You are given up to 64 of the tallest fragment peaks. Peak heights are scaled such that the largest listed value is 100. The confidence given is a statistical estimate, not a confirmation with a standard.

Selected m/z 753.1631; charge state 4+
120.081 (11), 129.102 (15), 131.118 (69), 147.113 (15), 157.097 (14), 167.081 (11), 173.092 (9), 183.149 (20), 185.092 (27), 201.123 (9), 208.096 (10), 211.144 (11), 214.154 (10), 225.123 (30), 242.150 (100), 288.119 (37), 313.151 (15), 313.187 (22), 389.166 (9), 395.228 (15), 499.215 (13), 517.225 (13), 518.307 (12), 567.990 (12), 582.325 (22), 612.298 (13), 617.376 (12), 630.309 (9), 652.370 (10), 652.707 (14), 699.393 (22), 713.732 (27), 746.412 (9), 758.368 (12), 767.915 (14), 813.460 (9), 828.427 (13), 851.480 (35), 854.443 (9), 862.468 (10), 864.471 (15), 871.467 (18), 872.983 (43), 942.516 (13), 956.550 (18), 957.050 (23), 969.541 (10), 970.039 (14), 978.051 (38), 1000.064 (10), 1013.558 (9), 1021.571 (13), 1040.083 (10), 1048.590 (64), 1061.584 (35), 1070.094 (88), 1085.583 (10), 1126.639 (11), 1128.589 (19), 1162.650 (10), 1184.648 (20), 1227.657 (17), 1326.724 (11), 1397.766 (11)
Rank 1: LQAGTTADLPSPLPLHAVVWAPRADNK[Carbamyl]K, probability 0.85
PTMs: carbamylation on K27 | Calculated mass: 3008.6196 Da | Precursor mass error: +1.2 ppm
Identified fragments: 129.102 = y1-H2O, 147.113 = y1, 157.097 = int(PS-CO), 167.081 = int(PS-H2O), 173.092 = int(TA), 183.149 = int(LP-CO), 185.092 = int(PS), 211.144 = int(LP), 214.154 = a2, 225.123 = b2-NH3, 242.150 = b2, 288.119 = int(TAD), 313.187 = b3, 389.166 = int(TTAD), 395.228 = int(LPSP), 518.307 = int(PLHAV), 582.325 = y15(3+), 617.376 = int(PLHAVV), 652.370 = y17(3+), 652.707 = y17(3+) M+1, 699.393 = y12(2+), 713.732 = y19(3+), 758.368 = b8, 767.915 = y13(2+), 854.443 = y7-NH3, 864.471 = y15-NH3(2+), 872.983 = y15(2+), 942.516 = y8, 969.541 = y17-NH3(2+), 970.039 = y17-NH3(2+) M+1, 978.051 = y17(2+), 1021.571 = y18(2+), 1070.094 = b21(2+), 1126.639 = y20(2+), 1128.589 = y9, 1227.657 = y10, 1326.724 = y11, 1397.766 = y12

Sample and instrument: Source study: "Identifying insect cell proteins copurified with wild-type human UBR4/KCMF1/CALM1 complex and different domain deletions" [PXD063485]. Organism(s): Trichoplusia ni. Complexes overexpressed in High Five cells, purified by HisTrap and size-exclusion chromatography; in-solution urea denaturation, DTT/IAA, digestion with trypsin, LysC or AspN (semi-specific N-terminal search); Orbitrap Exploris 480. Sample conditions: strain: High Five cells; material: purified recombinant human UBR4/KCMF1/CALM1 complex with copurified insect proteins; extract: HisTrap affinity and size-exclusion purification. Enzyme used for proteolysis: trypsin. Spectra were acquired by HCD fragmentation; the instrument was Orbitrap Exploris 480.